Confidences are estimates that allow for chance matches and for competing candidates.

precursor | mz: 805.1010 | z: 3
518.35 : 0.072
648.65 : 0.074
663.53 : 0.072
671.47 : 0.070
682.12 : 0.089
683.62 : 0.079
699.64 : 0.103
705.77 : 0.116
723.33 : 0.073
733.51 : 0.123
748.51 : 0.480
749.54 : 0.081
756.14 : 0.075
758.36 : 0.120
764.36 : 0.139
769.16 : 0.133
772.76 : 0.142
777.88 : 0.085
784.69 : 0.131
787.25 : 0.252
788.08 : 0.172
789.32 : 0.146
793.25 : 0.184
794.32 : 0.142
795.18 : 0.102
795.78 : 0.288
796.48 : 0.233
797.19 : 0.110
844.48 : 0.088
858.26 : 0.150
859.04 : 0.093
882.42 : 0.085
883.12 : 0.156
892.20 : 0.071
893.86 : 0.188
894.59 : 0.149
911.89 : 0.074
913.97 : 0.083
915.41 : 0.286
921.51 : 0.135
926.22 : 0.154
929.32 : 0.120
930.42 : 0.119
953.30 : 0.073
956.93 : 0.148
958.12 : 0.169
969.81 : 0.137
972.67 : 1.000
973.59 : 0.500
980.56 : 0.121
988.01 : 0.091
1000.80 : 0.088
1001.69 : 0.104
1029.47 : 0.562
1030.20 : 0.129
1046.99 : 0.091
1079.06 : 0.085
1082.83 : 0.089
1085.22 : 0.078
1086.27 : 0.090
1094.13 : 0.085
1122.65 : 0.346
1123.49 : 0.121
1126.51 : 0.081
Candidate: GLGEISAATEFKTQPVREPSAPK - 0.90
Modifications: none; Calculated monoisotopic mass: 2412.2649 Da; Bond coverage: 6 of 22; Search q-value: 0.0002; From protein: Neural cell adhesion molecule 1 (Ncam1, P13596); Protein positions: 594-616
Peaks accounted for: y9 = 980.56, y15^2 = 858.26, y18^2 = 972.67, y19^2 = 1029.47, y21^3 = 748.51, b18^2 = 958.12, y16^2 or b17^2 = 893.86, b10 or y17^2 = 929.32

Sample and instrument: This one is from Rattus norvegicus. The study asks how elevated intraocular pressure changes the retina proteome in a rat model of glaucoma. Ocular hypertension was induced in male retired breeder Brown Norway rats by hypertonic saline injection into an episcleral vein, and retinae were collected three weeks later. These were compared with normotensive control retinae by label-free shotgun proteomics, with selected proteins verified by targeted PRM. The protein sample was treated with trypsin for digestion. The spectra were recorded on LTQ Orbitrap Velos. Expect fragment mass errors of up to 0.5 m/z.